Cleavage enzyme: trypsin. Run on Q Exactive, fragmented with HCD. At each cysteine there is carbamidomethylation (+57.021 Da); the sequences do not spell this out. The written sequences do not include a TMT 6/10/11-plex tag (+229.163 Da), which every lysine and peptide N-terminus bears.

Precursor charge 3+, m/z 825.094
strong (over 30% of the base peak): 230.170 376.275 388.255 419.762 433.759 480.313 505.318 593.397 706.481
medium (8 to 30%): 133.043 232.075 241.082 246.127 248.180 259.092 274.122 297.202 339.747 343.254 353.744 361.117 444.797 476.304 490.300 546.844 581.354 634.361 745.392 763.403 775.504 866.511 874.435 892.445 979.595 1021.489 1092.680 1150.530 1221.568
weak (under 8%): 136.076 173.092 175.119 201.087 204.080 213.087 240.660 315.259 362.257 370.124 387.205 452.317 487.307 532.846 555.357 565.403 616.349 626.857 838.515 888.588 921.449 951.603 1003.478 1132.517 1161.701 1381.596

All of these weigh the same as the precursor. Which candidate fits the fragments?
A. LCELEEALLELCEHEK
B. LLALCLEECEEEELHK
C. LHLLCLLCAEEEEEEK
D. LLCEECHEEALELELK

Option C. Per candidate, the matched b and y ions number 4 for A, 2 for B, 23 for C and 3 for D.

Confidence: 99%
Ions assigned: 433.759 (b5^2), 480.313 (b2), 593.397 (b3), 376.275 (y1), 230.170 (cleaved tag), 706.481 (b4), 505.318 (y2), 763.403 (y4), 490.300 (b6^2), 634.361 (y3), 866.511 (b5), 353.744 (b4^2), 297.202 (b3^2), 892.445 (y5), 979.595 (b6), 133.043 (Imm-C(cam)), 1021.489 (y6), 1092.680 (b7), 343.254 (b1), 274.122 (int. LC), 1221.568 (y8), 241.082 (int. EE-H2O), 1150.530 (y7), 361.117 (int. CAE), 259.092 (int. EE), 232.075 (int. CA), 546.844 (b7^2), 874.435 (y5-H2O), 745.392 (y4-H2O), 246.127 (int. LC-CO), 1381.596 (y9), 616.349 (y3-H2O), 452.317 (a2), 487.307 (y2-H2O), 240.660 (b2^2), 1132.517 (y7-H2O), 387.205 (int. LLC), 1003.478 (y6-H2O), 315.259 (a1), 565.403 (a3), 626.857 (b8^2), 204.080 (int. CA-CO), 838.515 (a5), 951.603 (a6), 201.087 (int. AE), 173.092 (int. AE-CO)